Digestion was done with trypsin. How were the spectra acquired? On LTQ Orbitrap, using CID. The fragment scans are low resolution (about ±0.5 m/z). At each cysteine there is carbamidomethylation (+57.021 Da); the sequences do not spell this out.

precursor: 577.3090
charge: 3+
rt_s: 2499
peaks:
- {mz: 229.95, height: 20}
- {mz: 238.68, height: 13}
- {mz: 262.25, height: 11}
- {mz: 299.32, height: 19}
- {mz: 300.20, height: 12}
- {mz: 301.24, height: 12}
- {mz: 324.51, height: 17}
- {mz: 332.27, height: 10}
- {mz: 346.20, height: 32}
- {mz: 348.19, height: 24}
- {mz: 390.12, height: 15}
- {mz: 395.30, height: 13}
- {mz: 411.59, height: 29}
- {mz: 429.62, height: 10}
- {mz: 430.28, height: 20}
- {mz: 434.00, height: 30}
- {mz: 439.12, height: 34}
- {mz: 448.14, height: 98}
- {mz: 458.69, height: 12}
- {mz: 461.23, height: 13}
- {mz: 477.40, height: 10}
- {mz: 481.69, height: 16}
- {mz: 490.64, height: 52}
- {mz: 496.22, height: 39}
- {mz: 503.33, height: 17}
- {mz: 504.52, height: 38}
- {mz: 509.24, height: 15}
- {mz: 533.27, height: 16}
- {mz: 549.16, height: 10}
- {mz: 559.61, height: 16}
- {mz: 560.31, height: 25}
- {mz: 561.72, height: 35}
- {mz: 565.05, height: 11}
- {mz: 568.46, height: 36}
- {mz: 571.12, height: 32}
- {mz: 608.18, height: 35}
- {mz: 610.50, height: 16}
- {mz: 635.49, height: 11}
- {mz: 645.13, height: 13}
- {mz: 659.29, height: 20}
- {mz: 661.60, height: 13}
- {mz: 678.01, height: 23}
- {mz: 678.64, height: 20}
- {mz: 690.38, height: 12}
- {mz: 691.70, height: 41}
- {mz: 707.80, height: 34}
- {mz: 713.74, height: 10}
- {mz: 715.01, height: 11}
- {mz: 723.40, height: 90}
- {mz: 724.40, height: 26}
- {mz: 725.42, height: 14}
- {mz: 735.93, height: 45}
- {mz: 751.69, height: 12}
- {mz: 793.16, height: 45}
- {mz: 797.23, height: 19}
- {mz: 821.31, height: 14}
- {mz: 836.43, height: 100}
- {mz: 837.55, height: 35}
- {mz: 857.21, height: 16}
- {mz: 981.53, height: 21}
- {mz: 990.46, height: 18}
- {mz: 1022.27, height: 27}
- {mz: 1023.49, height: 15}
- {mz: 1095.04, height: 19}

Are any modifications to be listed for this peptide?
Modifications to report: none.

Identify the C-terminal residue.
Lysine, K.

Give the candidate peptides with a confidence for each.
HKTAAQAWLDFISNK, probability 99%

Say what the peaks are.
836.43: y(7)
448.14: b(8)++
723.40: y(6)
490.64: b(13)+++
691.70: b(12)++
504.52: b(9)++
561.72: b(10)++
608.18: y(5)
837.55: y(7) isotope
724.40: y(6) isotope
348.19: y(3)
797.23: y(14)++
509.24: b(5)
461.23: y(4)
690.38: b(7)-H2O
635.49: b(11)++